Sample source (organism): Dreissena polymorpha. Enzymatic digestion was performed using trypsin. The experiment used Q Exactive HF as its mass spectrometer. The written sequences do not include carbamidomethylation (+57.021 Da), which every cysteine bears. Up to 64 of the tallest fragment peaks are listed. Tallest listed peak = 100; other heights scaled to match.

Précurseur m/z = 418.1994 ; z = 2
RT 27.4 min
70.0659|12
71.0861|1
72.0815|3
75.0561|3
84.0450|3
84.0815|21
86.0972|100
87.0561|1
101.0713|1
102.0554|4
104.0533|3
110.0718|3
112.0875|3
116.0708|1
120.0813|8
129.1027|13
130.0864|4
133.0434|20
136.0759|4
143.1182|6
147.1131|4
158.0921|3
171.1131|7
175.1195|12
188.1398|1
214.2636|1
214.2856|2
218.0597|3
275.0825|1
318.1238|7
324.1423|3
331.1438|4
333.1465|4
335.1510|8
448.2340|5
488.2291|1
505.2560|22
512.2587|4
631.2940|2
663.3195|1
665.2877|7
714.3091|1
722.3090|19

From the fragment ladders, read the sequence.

At charge 2+, a precursor m/z of 418.1994 gives a neutral mass of 834.384 Da.

Reading the y ions from the C-terminus, with water plus a proton (19.018) as the start:
y1 175.1195: +156.1017 = R
y2 335.1510: +160.0315 = C(+57.02)
y3 448.2340: +113.0830 = L/I
y4 505.2560: +57.0220 = G
y5 665.2877: +160.0317 = C(+57.02)
y6 722.3090: +57.0213 = G
Gap from the last y ion to MH+: 113.08 = L/I

b ladder from the N-terminus, baseline proton = 1.007:
b2 171.1131: +170.1058 = a mass that would fit A + V, or G + L/I
b3 331.1438: +160.0307 = C(+57.02)

LGCGLCR matches; calculated mass 834.384 Da. Caveat: nothing in these steps tells L from I.

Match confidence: 99%
Fragment ions: immonium L/I 86.0972, immonium R-NH3 112.0875, immonium C(cam) 133.0434, a2 143.1182, y1-NH3 158.0921, b2 171.1131, y1 175.1195, int. GC 218.0597, int. GCG 275.0825, y2-NH3 318.1238, b3 331.1438, y5(2+) 333.1465, y2 335.1510, y3 448.2340, y4-NH3 488.2291, y4 505.2560, y5 665.2877, y6 722.3090